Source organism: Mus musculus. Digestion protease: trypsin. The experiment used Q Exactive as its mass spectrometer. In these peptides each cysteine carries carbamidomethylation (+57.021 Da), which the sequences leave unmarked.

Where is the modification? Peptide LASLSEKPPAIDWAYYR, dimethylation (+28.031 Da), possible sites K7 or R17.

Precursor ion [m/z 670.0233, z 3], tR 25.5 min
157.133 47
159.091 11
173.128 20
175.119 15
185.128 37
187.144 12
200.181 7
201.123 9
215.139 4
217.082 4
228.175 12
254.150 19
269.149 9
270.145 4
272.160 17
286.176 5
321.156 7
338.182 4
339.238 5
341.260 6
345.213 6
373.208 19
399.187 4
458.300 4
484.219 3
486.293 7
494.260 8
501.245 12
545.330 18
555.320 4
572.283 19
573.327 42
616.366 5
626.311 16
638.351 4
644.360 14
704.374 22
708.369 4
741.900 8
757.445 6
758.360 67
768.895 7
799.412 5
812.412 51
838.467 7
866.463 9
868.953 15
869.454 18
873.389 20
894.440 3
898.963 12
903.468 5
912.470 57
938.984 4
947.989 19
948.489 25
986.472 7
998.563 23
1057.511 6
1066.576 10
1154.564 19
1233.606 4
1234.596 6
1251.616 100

On the basis of y5 at 758.360, y6 at 873.389 and y10 at 1251.616, the site that fits is K7, not R17. The peptide is LASLSEK(me2)PPAIDWAYYR, with the modification on K7.

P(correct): 90%
Matched peaks:
1251.616 y10
758.360 y5
912.470 y15(2+)
812.412 y13(2+)
157.133 a2
185.128 b2
948.489 y16(2+) iso1
704.374 y11(2+)
873.389 y6
173.128 internal SL-28
947.989 y16(2+)
572.283 y4
254.150 b3-18
373.208 internal SEK(me2)
1154.564 y9
869.454 y14(2+) iso1
272.160 b3
626.311 y10(2+)
175.119 y1
868.953 y14(2+)
501.245 y3
159.091 imm(W)
201.123 internal SL
494.260 internal PPAID
486.293 internal LSEK(me2)
768.895 y12(2+)
986.472 y7
321.156 y2-17
1234.596 y10-17
757.445 b7
1057.511 y8
286.176 internal EK(me2)
903.468 y15-18(2+)
338.182 y2
217.082 internal SE
1233.606 y10-18
938.984 y16-18(2+)
484.219 y3-17